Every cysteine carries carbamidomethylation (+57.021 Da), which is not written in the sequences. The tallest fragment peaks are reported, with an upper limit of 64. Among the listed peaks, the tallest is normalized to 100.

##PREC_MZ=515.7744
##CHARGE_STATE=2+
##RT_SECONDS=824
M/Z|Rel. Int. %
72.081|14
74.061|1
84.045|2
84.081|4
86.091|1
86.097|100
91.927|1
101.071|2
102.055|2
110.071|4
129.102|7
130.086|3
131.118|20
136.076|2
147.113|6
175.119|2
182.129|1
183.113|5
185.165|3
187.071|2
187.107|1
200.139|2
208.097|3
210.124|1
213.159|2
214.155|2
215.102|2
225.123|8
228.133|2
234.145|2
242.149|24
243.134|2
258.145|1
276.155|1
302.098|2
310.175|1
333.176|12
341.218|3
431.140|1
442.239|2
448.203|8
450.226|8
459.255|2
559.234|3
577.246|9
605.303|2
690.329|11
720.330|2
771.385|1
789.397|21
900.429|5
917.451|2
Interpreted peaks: no assignments
Sequences that fit: no reliable match
Precursor neutral mass: 1029.534 Da

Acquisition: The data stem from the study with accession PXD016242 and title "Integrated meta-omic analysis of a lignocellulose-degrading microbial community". Sample details: organism: SEM1b microbial consortium (Ruminiclostridium thermocellum, Coprothermobacter proteolyticus, Methanothermobacter thermautotrophicus and others); material: cells from culture; medium: spruce cellulose medium; time: 13 h. Protease: trypsin. The instrument in this experiment was Q Exactive; ions were fragmented by HCD.